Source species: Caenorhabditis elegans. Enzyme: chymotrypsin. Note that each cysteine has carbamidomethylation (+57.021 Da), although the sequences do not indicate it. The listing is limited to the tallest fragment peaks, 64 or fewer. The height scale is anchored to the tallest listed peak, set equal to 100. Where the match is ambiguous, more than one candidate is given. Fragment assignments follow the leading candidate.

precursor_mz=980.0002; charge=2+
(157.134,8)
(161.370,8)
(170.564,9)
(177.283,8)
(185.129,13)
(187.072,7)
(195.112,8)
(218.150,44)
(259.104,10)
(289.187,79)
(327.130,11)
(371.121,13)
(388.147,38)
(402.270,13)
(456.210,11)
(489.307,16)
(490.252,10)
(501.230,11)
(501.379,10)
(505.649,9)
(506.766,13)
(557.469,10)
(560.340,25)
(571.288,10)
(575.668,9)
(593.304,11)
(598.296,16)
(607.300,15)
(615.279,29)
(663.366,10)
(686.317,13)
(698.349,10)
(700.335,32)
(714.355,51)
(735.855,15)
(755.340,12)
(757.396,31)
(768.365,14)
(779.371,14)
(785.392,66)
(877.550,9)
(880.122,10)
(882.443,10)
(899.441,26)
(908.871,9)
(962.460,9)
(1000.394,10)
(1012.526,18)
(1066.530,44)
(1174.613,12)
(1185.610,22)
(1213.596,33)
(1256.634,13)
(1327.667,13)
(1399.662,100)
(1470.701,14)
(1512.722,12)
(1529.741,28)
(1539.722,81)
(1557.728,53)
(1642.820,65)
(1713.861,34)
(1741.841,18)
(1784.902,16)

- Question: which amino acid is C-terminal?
  The residue is lysine (K).

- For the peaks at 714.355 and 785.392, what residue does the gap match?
  Gap of 71.037 observed, consistent with residue mass 71.037 for alanine (A).

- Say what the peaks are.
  [(218.15, "y2"), (289.19, "y3"), (402.27, "y4"), (489.31, "y5"), (560.34, "y6"), (1174.61, "y12"), (259.10, "b3"), (388.15, "b4"), (501.23, "b5"), (714.36, "b7"), (785.39, "b8"), (882.44, "b9"), (490.25, "b10^2+"), (1066.53, "b11"), (1213.60, "b12"), (607.30, "b12^2+"), (1399.66, "b14"), (700.34, "b14^2+"), (1470.70, "b15"), (735.86, "b15^2+"), (1557.73, "b16"), (779.37, "b16^2+"), (1741.84, "b18"), (371.12, "b4-17"), (768.37, "b8-17"), (598.30, "b12-18^2+"), (1539.72, "b16-18"), (757.40, "a8"), (1185.61, "a12"), (1529.74, "a16"), (1713.86, "a18"), (157.13, "int(IA-28)"), (185.13, "int(IA)"), (187.07, "int(AD)"), (195.11, "int(PP)"), (615.28, "int(PPSFAD)")]

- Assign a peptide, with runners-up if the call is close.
  1. SGNEIGRAPPSFADASIAAK (secure)

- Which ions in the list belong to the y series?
  y2, y3, y4, y5, y6 and y12.